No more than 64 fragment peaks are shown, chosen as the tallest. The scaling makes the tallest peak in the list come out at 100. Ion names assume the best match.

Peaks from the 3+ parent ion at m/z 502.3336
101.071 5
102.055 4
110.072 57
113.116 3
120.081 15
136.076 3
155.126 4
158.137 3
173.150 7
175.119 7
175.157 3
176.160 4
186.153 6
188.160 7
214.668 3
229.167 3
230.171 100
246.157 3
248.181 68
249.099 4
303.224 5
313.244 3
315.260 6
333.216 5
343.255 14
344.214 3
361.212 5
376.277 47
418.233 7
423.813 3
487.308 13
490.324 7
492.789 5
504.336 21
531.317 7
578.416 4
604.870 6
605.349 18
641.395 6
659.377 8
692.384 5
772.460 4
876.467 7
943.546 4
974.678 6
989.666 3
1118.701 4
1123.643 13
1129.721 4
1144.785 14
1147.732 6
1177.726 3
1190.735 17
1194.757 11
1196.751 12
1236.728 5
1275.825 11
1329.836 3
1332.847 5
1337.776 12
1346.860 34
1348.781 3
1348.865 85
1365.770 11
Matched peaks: 101.071 (immonium Q), 230.171 (intact tag), 333.216 (a1), 361.212 (b1), 376.277 (y1), 418.233 (b2), 423.813 (y3^2), 531.317 (b3), 659.377 (b4), 772.460 (b5), 974.678 (y4), 1129.721 (b6), 1144.785 (y6)
First choice: [TMT6plex]-MGIQLK[TMT6plex]K[TMT6plex]
Assignment confidence: probable, 90%
Mods: a TMT 6/10/11-plex tag on the N-terminus, a TMT 6/10/11-plex tag on K6 and a TMT 6/10/11-plex tag on K7
Molecular formula: C60[13C]12H128N13[15N]3O15S
Calculated mass: 1503.9779 Da
Precursor mass error: +0.7 ppm
Bonds covered: 6 of 6
Protein match: Actin-binding protein WASF3 (WASF3, Q9UPY6)
Protein's organism: Homo sapiens
Residues the ladder does not order: none

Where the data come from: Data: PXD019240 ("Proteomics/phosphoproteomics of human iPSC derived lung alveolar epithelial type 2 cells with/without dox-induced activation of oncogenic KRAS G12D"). The sample was sourced from Homo sapiens. Sample conditions: strain: iPSC line with NKX2-1 GFP and SFTPC tdTomato reporters; material: iPSC-derived alveolar epithelial type 2 cells; genotype: doxycycline-inducible KRAS G12D in AAVS1; extract: whole proteome; tmt mix: doxycycline vs vehicle. Digestion was done with trypsin. The peptides were measured on Q Exactive HF-X. Processing: isotope clusters collapsed and converted to charge 1; other peaks left as measured.